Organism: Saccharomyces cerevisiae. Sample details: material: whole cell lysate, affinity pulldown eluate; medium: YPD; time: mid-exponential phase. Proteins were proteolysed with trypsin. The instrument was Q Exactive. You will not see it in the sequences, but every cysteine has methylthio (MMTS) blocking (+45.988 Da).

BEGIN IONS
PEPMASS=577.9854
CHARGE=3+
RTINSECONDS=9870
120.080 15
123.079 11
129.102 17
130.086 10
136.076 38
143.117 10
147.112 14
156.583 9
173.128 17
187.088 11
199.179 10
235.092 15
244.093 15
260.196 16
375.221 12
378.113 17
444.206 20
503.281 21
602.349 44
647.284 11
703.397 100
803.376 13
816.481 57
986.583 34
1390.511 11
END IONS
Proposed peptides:
1) LCDVLGVGLLTVQDIK | 0.99
Modifications: only the fixed ones
Molecular formula: C76H134N18O23S2
Monoisotopic mass: 1730.9311 Da
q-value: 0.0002
Protein: tRNA (guanosine(18)-2'-O)-methyltransferase (TRM3, Q07527)
Protein positions: 1305-1320
Precursor neutral mass: 1730.934 Da
What each peak is: 703.397 (y6) | 816.481 (y7) | 602.349 (y5) | 986.583 (y9) | 503.281 (y4) | 444.206 (internal-TVQD) | 129.102 (y1-H2O) | 378.113 (b3) | 260.196 (y2) | 235.092 (a2) | 244.093 (internal-QD) | 147.112 (y1) | 803.376 (b8) | 375.221 (y3) | 647.284 (b6) | 130.086 (y1-NH3)